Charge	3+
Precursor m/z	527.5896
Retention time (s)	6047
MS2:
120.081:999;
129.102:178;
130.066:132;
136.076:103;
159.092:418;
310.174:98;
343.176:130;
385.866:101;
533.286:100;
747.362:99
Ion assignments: 120.08 is Imm-F, 129.10 is y1-18, 136.08 is Imm-Y, 159.09 is Imm-W, 310.17 is y2, 343.18 is b3, 747.36 is b6
Best match: ADRFAWFTEFYK (90%)
Modified residues: none
Molecular formula: C78H101N17O19
Calculated mass: 1579.7460 Da

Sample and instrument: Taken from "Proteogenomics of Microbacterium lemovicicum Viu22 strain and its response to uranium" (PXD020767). The sample was taken from Microbacterium sp. LEw-1055. Conditions of this sample: strain: Viu22. The proteins were cleaved with trypsin. Recorded on Q Exactive HF.